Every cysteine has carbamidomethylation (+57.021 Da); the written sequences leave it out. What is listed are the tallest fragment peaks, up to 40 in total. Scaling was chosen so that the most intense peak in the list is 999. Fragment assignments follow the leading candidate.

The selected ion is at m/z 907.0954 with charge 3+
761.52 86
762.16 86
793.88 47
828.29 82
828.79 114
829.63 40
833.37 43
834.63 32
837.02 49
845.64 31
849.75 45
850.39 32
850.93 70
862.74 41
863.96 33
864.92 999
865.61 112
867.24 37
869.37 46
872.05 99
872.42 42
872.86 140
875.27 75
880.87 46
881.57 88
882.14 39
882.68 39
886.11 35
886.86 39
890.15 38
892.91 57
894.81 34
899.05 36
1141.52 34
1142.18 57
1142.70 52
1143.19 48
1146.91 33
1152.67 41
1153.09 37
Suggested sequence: unknown
Measured neutral mass: 2718.264 Da

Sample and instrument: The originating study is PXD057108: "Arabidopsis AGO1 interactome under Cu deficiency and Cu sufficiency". The material is from Arabidopsis thaliana. The sample: strain: Col-0; material: seedlings; time: 12 days growth; extract: Strep-Tactin affinity purification of TST-AGO1 complexes. The digesting enzyme was trypsin. Fragmentation by CID; spectra measured on Orbitrap Fusion. Fragments were measured at unit resolution, so match them within 0.5 m/z.